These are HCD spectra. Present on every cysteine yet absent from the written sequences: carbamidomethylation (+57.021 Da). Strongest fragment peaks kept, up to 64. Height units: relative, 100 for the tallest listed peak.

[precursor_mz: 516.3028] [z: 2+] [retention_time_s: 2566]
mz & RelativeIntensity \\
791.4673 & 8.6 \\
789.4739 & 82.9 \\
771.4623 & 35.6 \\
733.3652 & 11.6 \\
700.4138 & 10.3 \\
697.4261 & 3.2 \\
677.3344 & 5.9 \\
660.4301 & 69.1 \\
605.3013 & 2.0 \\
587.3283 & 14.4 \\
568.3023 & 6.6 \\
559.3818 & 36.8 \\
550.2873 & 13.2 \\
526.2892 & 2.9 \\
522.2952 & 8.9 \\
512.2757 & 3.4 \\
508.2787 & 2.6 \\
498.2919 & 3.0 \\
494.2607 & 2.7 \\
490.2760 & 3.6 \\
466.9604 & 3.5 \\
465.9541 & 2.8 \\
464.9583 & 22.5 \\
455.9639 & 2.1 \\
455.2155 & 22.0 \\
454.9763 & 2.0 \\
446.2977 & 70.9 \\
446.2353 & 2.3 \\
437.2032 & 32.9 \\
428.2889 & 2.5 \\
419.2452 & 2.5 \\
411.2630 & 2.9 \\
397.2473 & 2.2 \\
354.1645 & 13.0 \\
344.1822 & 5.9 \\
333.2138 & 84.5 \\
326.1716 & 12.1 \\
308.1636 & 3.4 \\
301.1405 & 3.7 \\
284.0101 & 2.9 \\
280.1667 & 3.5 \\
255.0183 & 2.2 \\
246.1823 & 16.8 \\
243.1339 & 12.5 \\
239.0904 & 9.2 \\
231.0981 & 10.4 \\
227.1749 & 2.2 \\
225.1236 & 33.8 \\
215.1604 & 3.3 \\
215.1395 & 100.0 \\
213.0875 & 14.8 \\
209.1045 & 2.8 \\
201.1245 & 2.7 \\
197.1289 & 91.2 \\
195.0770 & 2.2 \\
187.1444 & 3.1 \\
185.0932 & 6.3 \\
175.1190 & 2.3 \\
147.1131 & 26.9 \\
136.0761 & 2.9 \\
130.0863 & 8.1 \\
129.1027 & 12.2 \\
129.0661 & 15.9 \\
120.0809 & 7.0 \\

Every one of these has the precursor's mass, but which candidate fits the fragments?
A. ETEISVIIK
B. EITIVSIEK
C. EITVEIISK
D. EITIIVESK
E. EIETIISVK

E
Looking at matched b and y ions, we get 3 for A, 4 for B, 4 for C, 4 for D and 8 for E.

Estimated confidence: 0.99
Marked peaks: a2 (215.1395); y3 (333.2138); y7 (789.4739); y4 (446.2977); y6 (660.4301); y5 (559.3818); y7-H2O (771.4623); b2-H2O (225.1236); y1 (147.1131); b4-H2O (455.2155); y2 (246.1823); int ET-H2O (213.0875); b3-H2O (354.1645); b2 (243.1339); y1-H2O (129.1027); int ET (231.0981); y1-NH3 (130.0863); b5-H2O (568.3023); a3 (344.1822); int IS (201.1245); y4-H2O (428.2889); int II (227.1749)